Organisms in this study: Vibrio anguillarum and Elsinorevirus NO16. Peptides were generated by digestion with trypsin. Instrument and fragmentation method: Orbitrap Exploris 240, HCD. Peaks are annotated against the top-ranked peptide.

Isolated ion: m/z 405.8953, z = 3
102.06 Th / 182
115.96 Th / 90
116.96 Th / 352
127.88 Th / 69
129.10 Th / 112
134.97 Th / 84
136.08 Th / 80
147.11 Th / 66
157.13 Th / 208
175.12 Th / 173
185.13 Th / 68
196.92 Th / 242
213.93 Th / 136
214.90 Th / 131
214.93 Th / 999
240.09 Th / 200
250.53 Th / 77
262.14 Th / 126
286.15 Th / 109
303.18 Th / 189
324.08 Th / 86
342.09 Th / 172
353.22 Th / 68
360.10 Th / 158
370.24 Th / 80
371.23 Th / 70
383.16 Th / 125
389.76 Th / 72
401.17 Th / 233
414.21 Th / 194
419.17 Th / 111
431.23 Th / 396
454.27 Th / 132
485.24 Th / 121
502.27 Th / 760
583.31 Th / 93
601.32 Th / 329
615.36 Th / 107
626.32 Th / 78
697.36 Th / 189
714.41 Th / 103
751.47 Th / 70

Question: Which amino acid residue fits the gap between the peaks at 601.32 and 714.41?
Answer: The distance between the peaks is 113.09, which fits the residue mass of leucine or isoleucine (L/I), 113.08.

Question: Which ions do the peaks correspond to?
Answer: 102.06 is E immonium, 157.13 is LA-CO internal, 175.12 is y1, 185.13 is LA internal, 286.15 is y2-NH3, 303.18 is y2, 353.22 is b3-H2O, 371.23 is b3, 414.21 is y3-NH3, 431.23 is y3, 454.27 is b4-H2O, 485.24 is y4-NH3, 502.27 is y4, 583.31 is b5-H2O, 601.32 is b5, 615.36 is y5, 697.36 is b6-NH3, 714.41 is b6

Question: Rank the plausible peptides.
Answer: KELTELAQQR, 0.99

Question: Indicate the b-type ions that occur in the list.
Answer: b3, b5 and b6.

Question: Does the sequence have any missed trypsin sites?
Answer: It contains 1, located after K1.